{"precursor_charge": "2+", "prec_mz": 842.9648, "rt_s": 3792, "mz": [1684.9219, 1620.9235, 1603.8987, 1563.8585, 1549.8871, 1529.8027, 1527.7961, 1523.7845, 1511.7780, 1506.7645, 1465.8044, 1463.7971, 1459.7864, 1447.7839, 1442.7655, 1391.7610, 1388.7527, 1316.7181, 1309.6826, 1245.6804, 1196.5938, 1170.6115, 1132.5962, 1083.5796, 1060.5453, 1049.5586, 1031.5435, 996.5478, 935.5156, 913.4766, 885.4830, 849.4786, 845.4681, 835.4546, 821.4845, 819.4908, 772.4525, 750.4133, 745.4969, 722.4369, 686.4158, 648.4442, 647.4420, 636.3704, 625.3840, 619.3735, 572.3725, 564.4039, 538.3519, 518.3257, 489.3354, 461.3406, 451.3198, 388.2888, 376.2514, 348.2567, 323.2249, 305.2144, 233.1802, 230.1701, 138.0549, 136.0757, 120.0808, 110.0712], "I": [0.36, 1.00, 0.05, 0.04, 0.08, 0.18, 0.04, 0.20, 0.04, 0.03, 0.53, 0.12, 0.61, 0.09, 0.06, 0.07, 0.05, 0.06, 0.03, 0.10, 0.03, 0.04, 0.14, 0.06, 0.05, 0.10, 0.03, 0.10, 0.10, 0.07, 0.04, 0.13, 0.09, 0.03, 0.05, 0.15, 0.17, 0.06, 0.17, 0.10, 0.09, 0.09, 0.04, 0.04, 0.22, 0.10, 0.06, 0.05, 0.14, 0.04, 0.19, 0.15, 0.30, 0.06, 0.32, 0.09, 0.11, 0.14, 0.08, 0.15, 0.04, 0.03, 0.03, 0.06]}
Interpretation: [+304.2071]-AIM[+15.9949]NYFSSK[+304.2071]
Posterior probability: 0.99
PTMs: a TMTpro tag on the N-terminus, oxidation on M3 and a TMTpro tag on K9 | Precursor mass error: -0.0 ppm | Source protein: Glutathione S-transferase A6 (Gsta6, Q6AXY0) | Position in protein: 70-78 | Protein's organism: Rattus norvegicus | Precursor neutral mass: 1683.915 Da | Order taken from the database: none
Interpreted peaks:
imm. F: 120.0808
imm. Y: 136.0757
cleaved tag: 305.2144
a1: 348.2567
b1: 376.2514
y1: 451.3198
a2: 461.3406
b2: 489.3354
y2: 538.3519
b3-CH4SO: 572.3725
y3: 625.3840
b3: 636.3704
b4-CH4SO: 686.4158
b4: 750.4133
y4: 772.4525
b5-CH4SO: 849.4786
a5: 885.4830
b5: 913.4766
y5: 935.5156
b6-CH4SO: 996.5478
y6-H2O: 1031.5435
y6: 1049.5586
b6: 1060.5453
b7-CH4SO: 1083.5796
y7-CH4SO: 1132.5962
b8-CH4SO: 1170.6115
y7: 1196.5938
y8-CH4SO: 1245.6804
y8: 1309.6826
precursor: 1684.9219

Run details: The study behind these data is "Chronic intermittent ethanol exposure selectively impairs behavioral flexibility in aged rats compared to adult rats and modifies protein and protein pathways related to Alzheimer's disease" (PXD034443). organism=Rattus norvegicus. Conditions of this sample: material: hippocampus; time: young adult (8 weeks old at start); tmt mix: ethanol gavage and water gavage rats; fraction: 16. The enzyme used for digestion was trypsin. Measurements were performed with Q Exactive HF as the instrument.